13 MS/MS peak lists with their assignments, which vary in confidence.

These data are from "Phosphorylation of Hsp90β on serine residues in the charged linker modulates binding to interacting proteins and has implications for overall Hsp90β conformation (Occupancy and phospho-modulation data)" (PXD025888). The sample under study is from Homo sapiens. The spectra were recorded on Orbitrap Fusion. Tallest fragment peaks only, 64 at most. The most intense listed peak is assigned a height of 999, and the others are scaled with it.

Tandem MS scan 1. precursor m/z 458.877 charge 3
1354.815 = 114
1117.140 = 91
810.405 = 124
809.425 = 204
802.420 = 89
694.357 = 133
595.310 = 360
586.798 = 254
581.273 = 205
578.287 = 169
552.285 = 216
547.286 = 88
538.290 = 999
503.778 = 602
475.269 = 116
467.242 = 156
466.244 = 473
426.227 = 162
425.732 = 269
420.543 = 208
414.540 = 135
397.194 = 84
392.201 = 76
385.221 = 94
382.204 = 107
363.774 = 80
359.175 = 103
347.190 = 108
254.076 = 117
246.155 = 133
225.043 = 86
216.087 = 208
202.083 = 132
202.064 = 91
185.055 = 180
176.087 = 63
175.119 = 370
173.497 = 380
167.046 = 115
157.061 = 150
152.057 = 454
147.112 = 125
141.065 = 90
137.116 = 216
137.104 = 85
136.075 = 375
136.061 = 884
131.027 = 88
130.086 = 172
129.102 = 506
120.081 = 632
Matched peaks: 175.119 y1 +R, 246.155 y2 +A, 466.244 y4 +GY, 581.273 y5 +D, 694.357 y6 +L, 425.732 y7²⁺ +R, 475.269 y8²⁺ +V, 503.778 y9²⁺ +G, 202.083 b2 +SN, 392.201 y3-NH3, 538.290 y10-H3PO4²⁺, 595.310 y11-H3PO4²⁺, 185.055 b2-NH3, 426.227 parent-H3PO4³⁺, 385.221 internal RLD, 136.075 imm(Y), 467.242 y4+i
Proposed peptide: SNS[+79.9663]GVRLDGYAR [0.99]
Calculated mass: 1373.6089 Da | Backbone bonds with an ion: 9 of 11 | Precursor neutral mass: 1373.609 Da

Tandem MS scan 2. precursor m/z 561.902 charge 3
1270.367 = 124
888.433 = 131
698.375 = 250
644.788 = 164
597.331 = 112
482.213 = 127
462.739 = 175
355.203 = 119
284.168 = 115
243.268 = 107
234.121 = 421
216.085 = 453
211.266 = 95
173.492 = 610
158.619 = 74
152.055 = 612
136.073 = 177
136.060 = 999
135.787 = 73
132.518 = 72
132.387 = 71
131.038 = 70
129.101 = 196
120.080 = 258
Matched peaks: no assignments
Proposed peptide: unidentified
Precursor neutral mass: 1682.684 Da

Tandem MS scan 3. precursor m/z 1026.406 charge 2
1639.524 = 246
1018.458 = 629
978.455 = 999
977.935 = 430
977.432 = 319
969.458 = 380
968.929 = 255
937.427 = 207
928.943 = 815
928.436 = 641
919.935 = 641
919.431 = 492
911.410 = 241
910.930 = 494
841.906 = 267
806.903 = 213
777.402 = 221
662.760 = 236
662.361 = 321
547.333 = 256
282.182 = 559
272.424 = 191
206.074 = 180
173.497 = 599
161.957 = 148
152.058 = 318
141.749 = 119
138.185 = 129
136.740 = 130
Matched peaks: no assignments
Proposed peptide: no reliable match
Precursor neutral mass: 2050.797 Da

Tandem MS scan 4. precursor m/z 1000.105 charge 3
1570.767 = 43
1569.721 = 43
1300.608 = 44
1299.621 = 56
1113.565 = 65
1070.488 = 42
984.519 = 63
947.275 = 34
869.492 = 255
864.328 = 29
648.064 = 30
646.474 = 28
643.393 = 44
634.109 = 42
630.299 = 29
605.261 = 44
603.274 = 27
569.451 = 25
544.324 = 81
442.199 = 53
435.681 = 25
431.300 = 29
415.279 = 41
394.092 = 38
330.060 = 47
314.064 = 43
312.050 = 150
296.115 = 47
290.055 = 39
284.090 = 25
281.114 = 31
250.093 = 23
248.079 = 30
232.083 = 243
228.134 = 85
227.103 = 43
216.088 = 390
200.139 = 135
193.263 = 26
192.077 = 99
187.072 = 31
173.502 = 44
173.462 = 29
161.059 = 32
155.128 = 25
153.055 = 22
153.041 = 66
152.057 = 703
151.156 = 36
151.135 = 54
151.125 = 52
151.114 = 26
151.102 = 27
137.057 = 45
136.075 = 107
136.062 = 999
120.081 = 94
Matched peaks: no assignments
Proposed peptide: unidentified
Precursor neutral mass: 2997.293 Da

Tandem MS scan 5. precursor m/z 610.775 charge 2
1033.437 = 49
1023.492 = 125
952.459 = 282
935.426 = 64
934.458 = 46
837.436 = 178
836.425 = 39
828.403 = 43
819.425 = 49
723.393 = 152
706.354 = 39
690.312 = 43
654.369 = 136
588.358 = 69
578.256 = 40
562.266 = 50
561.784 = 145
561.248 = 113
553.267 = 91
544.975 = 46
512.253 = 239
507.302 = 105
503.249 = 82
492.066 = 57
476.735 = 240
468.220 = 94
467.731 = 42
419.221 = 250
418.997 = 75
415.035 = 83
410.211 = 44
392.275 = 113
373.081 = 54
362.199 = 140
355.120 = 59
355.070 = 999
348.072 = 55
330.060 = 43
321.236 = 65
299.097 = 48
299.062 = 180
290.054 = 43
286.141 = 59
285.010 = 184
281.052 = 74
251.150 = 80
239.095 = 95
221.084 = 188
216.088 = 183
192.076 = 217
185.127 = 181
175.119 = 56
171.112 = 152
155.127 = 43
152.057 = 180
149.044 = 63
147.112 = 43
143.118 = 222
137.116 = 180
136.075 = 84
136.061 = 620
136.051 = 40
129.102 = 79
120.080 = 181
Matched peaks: 185.127 y1 +R[+10.0083], 321.236 y2 +K[+8.0142], 392.275 y3 +A, 507.302 y4 +D, 654.369 y5 +F, 935.426 y7 +NS[+79.9663], 468.220 y7²⁺, 561.248 y9²⁺ +AD, 171.112 b2 +VA, 286.141 b3 +D, 723.393 y6-H3PO4, 362.199 y6-H3PO4²⁺, 837.436 y7-H3PO4, 419.221 y7-H3PO4²⁺, 952.459 y8-H3PO4, 1033.437 y8-NH3, 476.735 y8-H3PO4²⁺, 1023.492 y9-H3PO4, 512.253 y9-H3PO4²⁺, 143.118 a2, 561.784 parent-H3PO4²⁺, 120.080 imm(F)
Proposed peptide: VADNS[+79.9663]FDAK[+8.0142]R[+10.0083] [0.99]
Calculated mass: 1219.5353 Da | Backbone bonds with an ion: 8 of 9 | From protein: Nucleolar and coiled-body phosphoprotein 1 (NOLC1, Q14978) | Precursor neutral mass: 1219.535 Da

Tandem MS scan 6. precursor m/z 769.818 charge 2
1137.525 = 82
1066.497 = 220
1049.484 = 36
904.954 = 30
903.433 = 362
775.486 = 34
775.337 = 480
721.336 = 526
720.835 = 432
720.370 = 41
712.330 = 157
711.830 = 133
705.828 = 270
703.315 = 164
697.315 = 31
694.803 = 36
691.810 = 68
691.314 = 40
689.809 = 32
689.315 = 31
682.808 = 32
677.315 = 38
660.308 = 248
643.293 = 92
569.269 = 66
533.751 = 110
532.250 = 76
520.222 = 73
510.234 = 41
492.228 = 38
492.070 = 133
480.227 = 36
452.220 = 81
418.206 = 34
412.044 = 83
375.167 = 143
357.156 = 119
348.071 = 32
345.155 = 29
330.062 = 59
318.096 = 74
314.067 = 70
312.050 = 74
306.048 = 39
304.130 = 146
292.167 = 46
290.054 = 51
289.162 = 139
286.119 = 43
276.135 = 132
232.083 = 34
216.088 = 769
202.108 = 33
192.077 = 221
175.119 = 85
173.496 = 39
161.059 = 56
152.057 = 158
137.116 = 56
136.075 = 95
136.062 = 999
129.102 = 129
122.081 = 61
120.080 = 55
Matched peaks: 175.119 y1 +R, 289.162 y2 +N, 418.206 y3 +E, 532.250 y4 +N, 660.308 y5 +Q, 775.337 y6 +D, 903.433 y7 +K, 452.220 y7²⁺, 1066.497 y8 +Y, 533.751 y8²⁺, 1137.525 y9 +A, 569.269 y9²⁺, 677.315 y11-H3PO4²⁺, 304.130 b3-H3PO4, 375.167 b4-H3PO4, 720.835 parent-H3PO4²⁺, 120.080 imm(F), 136.075 imm(Y), 721.336 parent-H3PO4²⁺+i
Proposed peptide: SS[+79.9663]FAYKDQNENR [0.80]; alternatively S[+79.9663]SFAYKDQNENR [0.20]
From protein: Protein SCAF11 (SCAF11, Q99590) | Precursor neutral mass: 1537.621 Da

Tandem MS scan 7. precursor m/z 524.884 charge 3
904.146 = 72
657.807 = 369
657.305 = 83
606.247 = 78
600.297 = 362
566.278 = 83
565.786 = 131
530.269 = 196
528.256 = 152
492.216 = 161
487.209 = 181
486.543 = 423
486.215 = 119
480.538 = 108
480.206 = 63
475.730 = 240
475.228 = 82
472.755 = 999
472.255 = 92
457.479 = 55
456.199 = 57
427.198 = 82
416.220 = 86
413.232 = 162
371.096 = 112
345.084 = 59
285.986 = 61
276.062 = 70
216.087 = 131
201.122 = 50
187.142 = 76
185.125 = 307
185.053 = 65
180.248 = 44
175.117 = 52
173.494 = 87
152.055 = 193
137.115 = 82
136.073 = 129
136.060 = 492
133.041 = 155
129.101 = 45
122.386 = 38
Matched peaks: 185.125 y1 +R[+10.0083], 413.232 y3 +ID, 528.256 y4 +D, 416.220 y6²⁺ +R[+10.0083]H, 472.755 y7²⁺ +L, 530.269 y8²⁺ +D, 565.786 y9²⁺ +A, 276.062 b2 +C[+57.0215]D, 600.297 y10-H3PO4²⁺, 657.807 y11-H3PO4²⁺, 345.084 b3-H3PO4, 133.041 a1, 492.216 parent-H3PO4³⁺, 566.278 y9²⁺+i
Proposed peptide: C[+57.0215]DS[+79.9663]ADLR[+10.0083]HDIDR[+10.0083] [0.99]
Calculated mass: 1571.6303 Da | Backbone bonds with an ion: 8 of 11 | From protein: Bcl-2-associated transcription factor 1 (BCLAF1, Q9NYF8) | Precursor neutral mass: 1571.630 Da

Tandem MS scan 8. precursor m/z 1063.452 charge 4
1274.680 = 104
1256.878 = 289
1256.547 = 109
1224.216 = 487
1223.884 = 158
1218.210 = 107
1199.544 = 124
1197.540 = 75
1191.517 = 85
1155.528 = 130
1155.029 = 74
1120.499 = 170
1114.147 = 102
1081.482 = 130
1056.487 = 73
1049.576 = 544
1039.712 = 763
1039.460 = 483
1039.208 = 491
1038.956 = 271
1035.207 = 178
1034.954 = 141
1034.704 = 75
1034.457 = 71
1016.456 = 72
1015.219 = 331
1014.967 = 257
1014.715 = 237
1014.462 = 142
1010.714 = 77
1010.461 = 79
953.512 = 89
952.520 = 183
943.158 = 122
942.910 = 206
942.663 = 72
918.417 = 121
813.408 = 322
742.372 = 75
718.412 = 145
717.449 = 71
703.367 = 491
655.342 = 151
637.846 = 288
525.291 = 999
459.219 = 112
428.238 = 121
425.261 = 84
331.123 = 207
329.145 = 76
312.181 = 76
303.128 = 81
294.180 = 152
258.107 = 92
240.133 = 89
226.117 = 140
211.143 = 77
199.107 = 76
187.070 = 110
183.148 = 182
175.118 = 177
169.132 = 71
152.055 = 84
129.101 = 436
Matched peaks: no assignments
Proposed peptide: none found
Precursor neutral mass: 4249.779 Da

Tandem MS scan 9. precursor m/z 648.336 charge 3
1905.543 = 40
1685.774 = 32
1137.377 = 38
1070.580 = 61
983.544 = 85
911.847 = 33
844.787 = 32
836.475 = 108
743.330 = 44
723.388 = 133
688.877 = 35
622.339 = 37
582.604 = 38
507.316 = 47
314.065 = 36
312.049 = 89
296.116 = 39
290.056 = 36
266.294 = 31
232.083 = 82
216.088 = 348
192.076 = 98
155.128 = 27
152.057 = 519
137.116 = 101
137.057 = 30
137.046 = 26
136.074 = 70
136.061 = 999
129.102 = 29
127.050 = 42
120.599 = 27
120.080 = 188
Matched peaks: no assignments
Proposed peptide: unknown
Precursor neutral mass: 1941.986 Da

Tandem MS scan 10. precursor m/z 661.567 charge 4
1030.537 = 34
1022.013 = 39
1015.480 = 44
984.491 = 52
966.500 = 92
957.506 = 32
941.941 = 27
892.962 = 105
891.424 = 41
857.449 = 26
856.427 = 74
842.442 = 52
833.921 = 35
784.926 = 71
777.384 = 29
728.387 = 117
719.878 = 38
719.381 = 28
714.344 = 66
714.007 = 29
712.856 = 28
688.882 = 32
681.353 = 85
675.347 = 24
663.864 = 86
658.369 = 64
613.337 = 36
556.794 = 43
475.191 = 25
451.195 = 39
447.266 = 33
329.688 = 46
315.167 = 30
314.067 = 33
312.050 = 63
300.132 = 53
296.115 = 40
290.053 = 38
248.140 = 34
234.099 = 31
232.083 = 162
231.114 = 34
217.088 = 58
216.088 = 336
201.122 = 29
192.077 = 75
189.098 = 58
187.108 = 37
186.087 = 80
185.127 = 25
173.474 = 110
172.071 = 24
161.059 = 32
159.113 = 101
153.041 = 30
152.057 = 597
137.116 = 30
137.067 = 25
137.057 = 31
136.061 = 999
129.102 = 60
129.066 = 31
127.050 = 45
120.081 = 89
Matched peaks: 447.266 y4, 658.369 y6 +PN, 329.688 y6²⁺, 712.856 y12²⁺, 777.384 y13²⁺ +E, 833.921 y14²⁺ +I, 891.424 y15²⁺ +D, 941.941 y16²⁺ +T, 1015.480 y17²⁺ +F, 172.071 b3 +GGG, 300.132 b4 +Q, 129.102 y1-H2O, 187.108 y3-NH3²⁺, 856.427 y8-H3PO4, 984.491 y9-H3PO4, 556.794 y10-H3PO4²⁺, 613.337 y11-H3PO4²⁺, 663.864 y12-H3PO4²⁺, 728.387 y13-H3PO4²⁺, 784.926 y14-H3PO4²⁺, 842.442 y15-H3PO4²⁺, 892.962 y16-H3PO4²⁺, 966.500 y17-H3PO4²⁺, 1030.537 y18-H3PO4²⁺, 315.167 internal QSV, 120.081 imm(F)
Proposed peptide: GGGQSVQFTDIETLKQES[+79.9663]PNGSRK [0.99]
Calculated mass: 2642.2337 Da | Backbone bonds with an ion: 10 of 23 | From protein: Kinesin-like protein KIF23 (KIF23, Q02241) | Precursor neutral mass: 2642.239 Da

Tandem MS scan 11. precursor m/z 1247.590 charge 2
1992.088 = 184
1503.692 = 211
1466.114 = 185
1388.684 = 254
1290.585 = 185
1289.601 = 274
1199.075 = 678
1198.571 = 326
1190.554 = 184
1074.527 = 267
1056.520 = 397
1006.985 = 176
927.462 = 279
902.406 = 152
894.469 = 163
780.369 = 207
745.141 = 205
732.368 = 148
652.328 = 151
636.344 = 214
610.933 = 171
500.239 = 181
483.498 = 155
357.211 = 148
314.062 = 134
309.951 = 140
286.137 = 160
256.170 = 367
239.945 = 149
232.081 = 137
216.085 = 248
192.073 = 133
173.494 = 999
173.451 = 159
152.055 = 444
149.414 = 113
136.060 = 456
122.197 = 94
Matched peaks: 256.170 y2 +TK[+8.0142], 500.239 y4 +ED, 636.344 y5 +K[+8.0142], 927.462 y8 +GSF, 1074.527 y9 +F, 1289.601 y11 +SQ, 1388.684 y12 +V, 1503.692 y13 +D, 286.137 b3 +LGD, 1056.520 y9-H2O, 652.328 b7-H3PO4, 780.369 b8-H3PO4, 1198.571 parent-H3PO4²⁺, 1199.075 parent-H3PO4²⁺+i, 1290.585 y11+i
Proposed peptide: LGDVS[+79.9663]PTQIDVSQFGSFK[+8.0142]EDTK[+8.0142] [0.65]; alternatively LGDVSPT[+79.9663]QIDVSQFGSFK[+8.0142]EDTK[+8.0142] [0.30]
From protein: Microtubule-associated protein 1B (MAP1B, P46821) | Precursor neutral mass: 2493.165 Da

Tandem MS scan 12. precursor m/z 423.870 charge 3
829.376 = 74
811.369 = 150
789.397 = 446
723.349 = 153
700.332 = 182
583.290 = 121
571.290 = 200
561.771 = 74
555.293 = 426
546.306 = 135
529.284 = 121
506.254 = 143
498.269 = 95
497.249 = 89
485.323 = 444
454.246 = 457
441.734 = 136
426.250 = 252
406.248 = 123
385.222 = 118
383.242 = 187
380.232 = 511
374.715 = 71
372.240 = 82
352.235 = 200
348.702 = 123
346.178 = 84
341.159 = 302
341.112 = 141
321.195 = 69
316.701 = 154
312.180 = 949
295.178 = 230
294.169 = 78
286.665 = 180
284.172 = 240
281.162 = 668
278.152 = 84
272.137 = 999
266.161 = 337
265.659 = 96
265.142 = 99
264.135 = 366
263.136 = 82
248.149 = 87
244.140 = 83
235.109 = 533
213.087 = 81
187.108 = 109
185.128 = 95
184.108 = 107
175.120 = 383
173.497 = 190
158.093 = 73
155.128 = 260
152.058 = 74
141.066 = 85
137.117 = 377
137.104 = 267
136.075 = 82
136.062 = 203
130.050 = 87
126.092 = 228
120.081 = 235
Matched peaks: 155.128 y1 +K[+8.0142], 284.172 y2 +E, 383.242 y3 +V, 498.269 y4 +D, 555.293 y5 +G, 278.152 y5²⁺, 281.162 b2 +NR[+10.0083], 380.232 b3 +V, 137.117 y1-H2O, 266.161 y2-H2O, 264.135 b2-NH3, 546.306 b5-H3PO4, 789.397 b8-H3PO4, 352.235 a3, 265.142 b2-NH3+i
Proposed peptide: NR[+10.0083]VPS[+79.9663]AGDVEK[+8.0142] [0.99]
Calculated mass: 1268.5881 Da | Backbone bonds with an ion: 7 of 10 | From protein: Mitochondrial import receptor subunit TOM34 (TOMM34, Q15785) | Precursor neutral mass: 1268.588 Da

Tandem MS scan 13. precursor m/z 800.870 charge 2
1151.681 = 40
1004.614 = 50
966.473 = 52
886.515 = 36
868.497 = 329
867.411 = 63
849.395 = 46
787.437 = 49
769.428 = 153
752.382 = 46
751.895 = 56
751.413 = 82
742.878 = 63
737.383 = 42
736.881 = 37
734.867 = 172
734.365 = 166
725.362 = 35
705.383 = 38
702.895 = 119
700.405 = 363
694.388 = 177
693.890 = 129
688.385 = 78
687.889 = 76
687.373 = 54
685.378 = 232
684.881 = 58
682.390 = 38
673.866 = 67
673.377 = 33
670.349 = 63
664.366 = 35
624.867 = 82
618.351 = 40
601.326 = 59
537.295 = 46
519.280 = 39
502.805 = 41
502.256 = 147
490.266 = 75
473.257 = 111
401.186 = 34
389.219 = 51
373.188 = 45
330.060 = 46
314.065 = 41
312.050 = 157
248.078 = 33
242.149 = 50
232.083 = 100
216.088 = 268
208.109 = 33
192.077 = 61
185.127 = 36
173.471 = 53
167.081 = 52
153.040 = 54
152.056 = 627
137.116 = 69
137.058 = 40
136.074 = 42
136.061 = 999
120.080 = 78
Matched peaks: 185.127 y1 +R[+10.0083], 242.149 y2 +G, 389.219 y3 +F, 490.266 y4 +T, 700.405 y6 +PL, 867.411 y7 +S[+79.9663], 966.473 y8 +V, 673.866 y11²⁺ +PFK[+8.0142], 682.390 y6-H2O, 769.428 y7-H3PO4, 849.395 y7-H2O, 868.497 y8-H3PO4, 1004.614 y9-H3PO4, 502.805 y9-H3PO4²⁺, 1151.681 y10-H3PO4, 624.867 y11-H3PO4²⁺, 401.186 b4-H3PO4, 537.295 b5-H3PO4, 751.895 parent-H3PO4²⁺, 120.080 imm(F)
Proposed peptide: SS[+79.9663]PFK[+8.0142]VS[+79.9663]PLTFGR[+10.0083] [0.75]; alternatively S[+79.9663]SPFK[+8.0142]VS[+79.9663]PLTFGR[+10.0083] [0.25]
From protein: Caveolae-associated protein 2 (CAVIN2, O95810) | Precursor neutral mass: 1599.725 Da